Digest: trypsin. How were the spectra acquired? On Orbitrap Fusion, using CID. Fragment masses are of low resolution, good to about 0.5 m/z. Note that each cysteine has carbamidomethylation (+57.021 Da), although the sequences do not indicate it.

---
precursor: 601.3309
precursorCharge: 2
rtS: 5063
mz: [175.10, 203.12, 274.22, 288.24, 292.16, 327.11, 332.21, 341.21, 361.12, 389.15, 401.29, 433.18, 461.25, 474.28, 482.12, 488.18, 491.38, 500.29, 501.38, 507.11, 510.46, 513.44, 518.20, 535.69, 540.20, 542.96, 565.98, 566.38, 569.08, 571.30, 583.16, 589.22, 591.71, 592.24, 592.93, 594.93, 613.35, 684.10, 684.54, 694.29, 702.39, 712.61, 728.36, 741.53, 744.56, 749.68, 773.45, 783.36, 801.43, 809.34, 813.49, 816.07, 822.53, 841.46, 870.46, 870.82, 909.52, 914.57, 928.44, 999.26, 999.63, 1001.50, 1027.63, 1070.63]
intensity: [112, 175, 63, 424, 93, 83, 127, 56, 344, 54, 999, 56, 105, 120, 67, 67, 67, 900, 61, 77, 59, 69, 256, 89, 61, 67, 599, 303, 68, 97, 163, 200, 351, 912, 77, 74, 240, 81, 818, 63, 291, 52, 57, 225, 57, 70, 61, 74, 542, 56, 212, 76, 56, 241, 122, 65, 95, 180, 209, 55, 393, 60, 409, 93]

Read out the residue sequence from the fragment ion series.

The 2+ precursor ion, m/z 601.3309, has neutral mass 1200.647 Da.

Stepping through the y ions from the C-terminus, beginning from water plus a proton (19.018):
y2 288.24: +269.22 = a gap that may be L/I + R (this step gives no order)
y3 401.29: +113.05 = L/I
y5 613.35: +212.06 = a gap that may be D + P, or L/I + V (this step gives no order)
y6 741.53: +128.18 = K/Q
y7 870.46: +128.93 = E
y8 999.63: +129.17 = E
y9 1070.63: +71.00 = A
Subtracting the last y ion from MH+: 131.02 = M

b ions, from the N-terminus, starting at a proton (1.007):
b2 203.12: +202.11 = a gap that may be A + M, or D + S, or T + T (this step gives no order)
b3 332.21: +129.09 = E
b4 461.25: +129.04 = E
b5 589.22: +127.97 = K/Q
b6 702.39: +113.17 = L/I
b7 801.43: +99.04 = V
b8 914.57: +113.14 = L/I
b9 1027.63: +113.06 = L/I
Delta (MH+ - H2O - last b): 156.01 = R

With a calculated mass of 1200.654 Da, MAEEQLVLLR is the matched peptide. The ladders do not distinguish L from I or K from Q.

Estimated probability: 99%
Peaks accounted for: y2 288.24 | y3 401.29 | y5 613.35 | y6 741.53 | y7 870.46 | y8 999.63 | y9 1070.63 | b2 203.12 | b3 332.21 | b4 461.25 | b5 589.22 | b6 702.39 | b7 801.43 | b8 914.57 | b9 1027.63 | b5-H2O 571.30 | b7-H2O 783.36 | a4 433.18 | a7 773.45 | y1 or a2 175.10 | y4 or y8²⁺ 500.29 | p-H2O²⁺ 592.24